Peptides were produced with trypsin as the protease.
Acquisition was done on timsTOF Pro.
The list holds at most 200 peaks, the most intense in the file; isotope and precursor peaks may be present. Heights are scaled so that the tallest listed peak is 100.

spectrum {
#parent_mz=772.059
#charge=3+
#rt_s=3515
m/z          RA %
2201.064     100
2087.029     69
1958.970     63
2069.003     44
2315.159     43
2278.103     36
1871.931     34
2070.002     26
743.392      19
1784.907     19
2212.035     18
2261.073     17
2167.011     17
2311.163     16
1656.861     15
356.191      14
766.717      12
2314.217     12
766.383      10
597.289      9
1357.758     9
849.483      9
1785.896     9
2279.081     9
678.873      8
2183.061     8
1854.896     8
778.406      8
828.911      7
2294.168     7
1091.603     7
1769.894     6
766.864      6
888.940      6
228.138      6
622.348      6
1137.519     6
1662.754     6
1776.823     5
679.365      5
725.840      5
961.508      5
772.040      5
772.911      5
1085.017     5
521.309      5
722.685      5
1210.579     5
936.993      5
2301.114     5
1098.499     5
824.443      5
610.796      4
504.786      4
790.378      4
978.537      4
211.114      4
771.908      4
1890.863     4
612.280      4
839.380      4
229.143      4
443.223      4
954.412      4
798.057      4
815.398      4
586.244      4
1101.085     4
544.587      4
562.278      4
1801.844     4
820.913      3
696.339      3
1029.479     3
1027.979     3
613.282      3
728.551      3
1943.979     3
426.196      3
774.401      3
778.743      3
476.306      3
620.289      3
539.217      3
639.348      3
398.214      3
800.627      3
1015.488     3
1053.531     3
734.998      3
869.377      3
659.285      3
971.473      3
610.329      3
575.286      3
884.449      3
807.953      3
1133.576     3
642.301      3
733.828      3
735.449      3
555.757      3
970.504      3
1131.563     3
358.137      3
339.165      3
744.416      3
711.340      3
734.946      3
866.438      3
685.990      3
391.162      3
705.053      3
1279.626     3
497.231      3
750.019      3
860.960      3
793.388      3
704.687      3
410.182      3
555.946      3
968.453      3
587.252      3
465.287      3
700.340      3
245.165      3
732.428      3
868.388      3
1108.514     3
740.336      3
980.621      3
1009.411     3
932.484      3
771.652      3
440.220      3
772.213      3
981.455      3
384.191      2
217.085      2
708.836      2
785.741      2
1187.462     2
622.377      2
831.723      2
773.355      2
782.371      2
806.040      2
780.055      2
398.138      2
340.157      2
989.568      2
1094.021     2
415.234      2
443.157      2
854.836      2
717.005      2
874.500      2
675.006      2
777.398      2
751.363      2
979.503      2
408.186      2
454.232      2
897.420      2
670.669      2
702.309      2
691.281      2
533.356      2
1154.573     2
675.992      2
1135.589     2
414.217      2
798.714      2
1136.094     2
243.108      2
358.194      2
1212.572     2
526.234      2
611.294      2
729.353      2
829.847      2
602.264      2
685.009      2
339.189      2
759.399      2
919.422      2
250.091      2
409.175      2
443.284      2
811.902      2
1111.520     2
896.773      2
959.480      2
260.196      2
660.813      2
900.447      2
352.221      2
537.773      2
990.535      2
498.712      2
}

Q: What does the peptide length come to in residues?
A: It contains 19 residues.

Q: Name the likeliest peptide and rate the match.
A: INQSSQNWHQLENLTNFIK (99%)

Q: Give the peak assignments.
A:
  228.14 b2
  243.11 internal-NQ
  260.20 y2
  339.17 b3-NH3
  356.19 b3
  426.20 b4-NH3
  443.22 b4
  521.31 y4
  610.33 y10++
  612.28 b10++
  622.35 y5
  678.87 y11++
  735.45 y6
  766.38 parent-NH3+++
  766.72 parent-NH3+++ 13C
  790.38 b13++
  828.91 y13++
  849.48 y7
  884.45 y14-NH3++
  897.42 b15++
  961.51 y8-NH3
  971.47 y16-NH3++
  978.54 y8
  1027.98 b17++
  1091.60 y9
  1656.86 y13
  1776.82 b15-NH3
  1784.91 y14
  1785.90 y14 13C
  1854.90 y15-NH3
  1871.93 y15
  1890.86 b16-NH3
  1958.97 y16
  2069.00 y17-H2O
  2070.00 y17-H2O 13C
  2087.03 y17
  2183.06 y18-H2O
  2201.06 y18

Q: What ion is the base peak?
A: The signal at m/z 2201.064 corresponds to y18, namely the last 18 residues (NQSSQNWHQLENLTNFIK), charge 1+.

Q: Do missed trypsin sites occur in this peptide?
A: Missed sites: 0.

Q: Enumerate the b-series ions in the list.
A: b2, b3, b4, b10, b13, b15 and b17.